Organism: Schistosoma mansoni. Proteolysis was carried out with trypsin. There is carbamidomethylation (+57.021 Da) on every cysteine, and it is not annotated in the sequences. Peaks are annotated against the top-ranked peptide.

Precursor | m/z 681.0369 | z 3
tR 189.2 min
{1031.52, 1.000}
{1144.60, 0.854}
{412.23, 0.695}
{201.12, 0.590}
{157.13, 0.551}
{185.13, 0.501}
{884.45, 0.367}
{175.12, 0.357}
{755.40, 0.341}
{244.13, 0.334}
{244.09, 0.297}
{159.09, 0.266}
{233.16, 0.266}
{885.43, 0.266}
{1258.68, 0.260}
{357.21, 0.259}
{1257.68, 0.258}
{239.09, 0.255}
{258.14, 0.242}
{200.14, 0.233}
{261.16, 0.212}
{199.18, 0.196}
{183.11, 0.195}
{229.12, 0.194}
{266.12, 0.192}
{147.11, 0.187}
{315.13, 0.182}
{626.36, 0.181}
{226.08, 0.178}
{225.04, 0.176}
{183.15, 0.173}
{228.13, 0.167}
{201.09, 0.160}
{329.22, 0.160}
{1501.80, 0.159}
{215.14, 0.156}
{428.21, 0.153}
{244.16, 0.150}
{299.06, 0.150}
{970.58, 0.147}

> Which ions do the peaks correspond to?
147.11 = y1 | 412.23 = y3 | 626.36 = y5 | 755.40 = y6 | 884.45 = y7 | 1031.52 = y8 | 1144.60 = y9 | 1257.68 = y10 | 185.13 = b2 | 428.21 = b4 | 258.14 = y2-NH3 | 157.13 = a2 | 183.11 = int IS-H2O | 200.14 = int NI-CO | 201.09 = int AE | 201.12 = int IS | 215.14 = int TL | 226.08 = int EN-H2O | 228.13 = int NI | 233.16 = int LF-CO | 244.09 = int EN | 244.13 = int SGV | 261.16 = int LF | 266.12 = int HQ | 315.13 = int AEN | 357.21 = int ISGV | 1258.68 = y10 13C

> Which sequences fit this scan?
LAENISGVILFEETLHQK (confident, 99%)